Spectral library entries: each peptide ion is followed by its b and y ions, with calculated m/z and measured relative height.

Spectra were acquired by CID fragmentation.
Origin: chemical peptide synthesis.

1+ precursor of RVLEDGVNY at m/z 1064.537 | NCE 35
296.124 1 y2
369.261 2 b3
395.193 1 y3
452.214 1 y4
498.303 12 b4
567.241 1 y5
613.330 100 b5
670.352 1 b6
696.284 1 y6
769.420 2 b7
809.368 1 y7
883.463 9 b8
908.436 1 y8

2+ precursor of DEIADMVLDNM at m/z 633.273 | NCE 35
245.077 14 b2
264.101 4 y2
358.161 14 b3
379.128 17 y3
429.198 10 b4
492.212 100 y4
544.225 45 b5
591.281 52 y5
675.265 43 b6
722.321 16 y6
774.334 92 b7
837.348 22 y7
887.418 27 b8
908.385 15 y8
1002.445 13 b9
1021.469 10 y9
1116.488 15 b10

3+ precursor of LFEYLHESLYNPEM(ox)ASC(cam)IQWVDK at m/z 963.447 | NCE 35
338.177 1 y5^2
361.208 6 y3
390.202 2 b3
402.208 1 b6^2
474.734 3 y7^2
510.245 1 b8^2
518.250 2 y8^2
547.287 24 y4
553.266 2 b4
627.286 4 y10^2
648.319 6 b10^2
666.350 1 b5
675.346 18 y5
691.808 5 y11^2
705.340 6 b11^2
740.334 100 y12^2
788.430 19 y6
797.355 50 y13^2
803.409 4 b6
818.388 9 b13^2
878.887 11 y14^2
891.906 12 b14^2
927.424 28 b15^2
932.451 11 b7
935.429 18 y15^2
948.461 19 y7
978.945 1 y16^2
1019.483 6 b8
1035.493 32 y8
1043.466 2 y17^2
1050.956 7 b17^2
1106.530 18 y9
1107.498 26 b18^2
1111.996 4 y18^2
1132.567 15 b9
1168.538 2 y19^2
1171.527 31 b19^2
1250.070 6 y20^2
1253.565 18 y10
1264.567 24 b20^2
1295.631 35 b10
1314.101 39 b21^2
1314.591 39 y21^2
1371.614 13 b22^2
1382.608 4 y11
1409.674 55 b11
1479.661 11 y12
1506.726 1 b12
1593.704 4 y13
1635.769 3 b13
1782.804 1 b14
1853.841 1 b15
1940.874 1 b16

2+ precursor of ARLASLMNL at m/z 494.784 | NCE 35
228.146 10 b2
246.145 56 y2
341.230 3 b3
372.215 11 b7^2
377.185 27 y3
412.267 24 b4
429.237 82 b8^2
459.265 1 y8^2
499.299 2 b5
577.301 13 y5
612.383 42 b6
648.339 2 y6
743.423 100 b7
761.423 7 y7
857.466 34 b8

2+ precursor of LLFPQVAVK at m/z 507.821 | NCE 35
147.113 1 y1
227.175 37 b2
246.181 1 y2
272.676 1 y5^2
317.218 1 y3
321.203 2 y6^2
374.244 21 b3
394.737 65 y7^2
416.287 1 y4
451.279 1 y8^2
471.297 1 b4
544.345 1 y5
599.355 1 b5
641.398 69 y6
698.424 1 b6
769.461 1 b7
788.466 100 y7
868.529 8 b8
901.551 2 y8

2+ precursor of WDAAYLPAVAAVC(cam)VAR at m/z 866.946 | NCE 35
246.156 1 y2
302.114 1 b2
345.224 1 y3
373.151 3 b3
423.237 1 y8^2
444.188 3 b4
505.255 5 y4
507.282 1 y10^2
563.824 1 y11^2
604.324 5 y5
607.251 7 b5
645.355 1 y12^2
675.361 10 y6
680.874 1 y13^2
716.392 1 y14^2
720.335 34 b6
746.398 14 y7
817.388 2 b7
845.466 5 y8
888.425 1 b8
916.503 2 y9
987.493 7 b9
1013.556 100 y10
1058.531 4 b10
1126.640 22 y11
1129.568 3 b11
1228.636 3 b12
1289.703 13 y12
1360.741 3 y13
1388.667 1 b13
1431.778 1 y14
1487.735 1 b14
1546.805 1 y15
1558.772 1 b15

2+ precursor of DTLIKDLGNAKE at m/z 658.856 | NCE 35
217.082 5 b2
276.155 16 y2
330.166 29 b3
347.193 8 y3
400.232 1 b7^2
428.742 1 b8^2
437.735 6 y8^2
443.250 19 b4
461.235 5 y4
485.764 3 b9^2
494.277 18 y9^2
518.257 24 y5
521.282 3 b10^2
550.819 36 y10^2
571.345 5 b5
585.330 8 b11^2
601.343 88 y11^2
631.341 64 y6
686.372 43 b6
746.368 56 y7
799.456 23 b7
856.477 11 b8
874.463 100 y8
970.520 18 b9
987.547 36 y9
1041.557 45 b10
1100.631 6 y10
1169.652 5 b11
1201.679 1 y11

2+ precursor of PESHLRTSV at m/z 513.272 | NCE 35
205.118 2 y2
226.100 1 b4^2
227.103 34 b2
288.179 1 y5^2
306.166 3 y3
314.135 13 b3
356.709 12 y6^2
360.693 8 b6^2
400.225 67 y7^2
411.217 14 b7^2
451.194 12 b4
454.733 58 b8^2
462.267 41 y4
464.746 20 y8^2
564.278 16 b5
575.351 54 y5
712.410 32 y6
720.379 12 b6
799.442 100 y7
821.426 3 b7
908.458 1 b8
928.485 12 y8

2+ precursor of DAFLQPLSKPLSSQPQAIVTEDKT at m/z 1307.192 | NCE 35
363.187 1 y3
447.224 7 b4
492.230 2 y4
575.282 6 b5
593.278 17 y5
649.361 1 b12^2
672.335 1 b6
692.346 19 y6
702.354 1 y13^2
785.419 7 b7
805.430 12 y7
805.433 12 b15^2
807.423 2 y15^2
869.462 1 b16^2
871.470 2 y16^2
872.451 11 b8
876.467 11 y8
904.981 3 b17^2
961.523 3 b18^2
971.528 1 y18^2
1000.546 4 b9
1004.526 2 y9
1011.057 10 b19^2
1020.055 63 y19^2
1061.581 1 b20^2
1097.599 1 b10
1101.579 71 y10
1126.102 1 b21^2
1140.626 11 y21^2
1210.683 6 b11
1214.160 8 y22^2
1229.637 5 y11
1247.663 2 b23^2
1249.679 53 y23^2
1297.715 1 b12
1316.669 5 y12
1384.747 4 b13
1403.701 17 y13
1512.806 30 b14
1516.785 3 y14
1609.858 1 b15
1613.838 100 y15
1737.917 5 b16
1741.933 14 y16
1808.954 6 b17
1828.965 13 y17
1922.038 15 b18
1942.049 2 y18

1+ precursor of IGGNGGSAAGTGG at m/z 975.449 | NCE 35
291.130 6 y4
342.177 5 b4
362.167 14 y5
520.236 4 y7
543.252 22 b7
577.258 21 y8
614.289 31 b8
634.279 5 y9
685.326 82 b9
742.348 9 b10
843.396 86 b11
900.417 100 b12

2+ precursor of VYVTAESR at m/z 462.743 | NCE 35
175.119 1 y1
262.151 15 y2
263.139 55 b2
282.143 1 y5^2
331.677 4 y6^2
362.207 21 b3
391.194 10 y3
413.209 1 y7^2
534.292 5 b5
563.278 54 y5
662.347 100 y6
663.335 29 b6
750.367 1 b7
825.410 4 y7

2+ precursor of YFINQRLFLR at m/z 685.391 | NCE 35
288.203 11 y2
311.139 66 b2
352.732 1 y5^2
416.761 7 y6^2
424.223 5 b3
435.271 36 y3
468.259 2 b7^2
473.783 10 y7^2
530.325 18 y8^2
538.266 11 b4
548.355 68 y4
603.859 13 y9^2
666.325 13 b5
704.457 2 y5
822.426 32 b6
832.515 5 y6
935.510 21 b7
946.558 11 y7
1059.642 5 y8
1082.578 33 b8
1195.662 100 b9
1206.711 2 y9

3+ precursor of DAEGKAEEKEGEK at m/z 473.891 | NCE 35
147.113 8 y1
167.092 2 y3^2
187.071 24 b2
251.119 2 b5^2
276.155 2 y2
316.114 10 b3
333.177 12 y3
351.159 57 b7^2
360.182 40 y6^2
373.135 2 b4
501.230 7 b5
524.269 18 y9^2
552.780 59 y10^2
572.267 5 b6
572.759 5 b11^2
590.314 4 y5
617.302 100 y11^2
637.281 16 b12^2
652.820 8 y12^2
701.310 30 b7
719.357 11 y6
830.353 3 b8
848.400 1 y7
919.437 4 y8
958.448 1 b9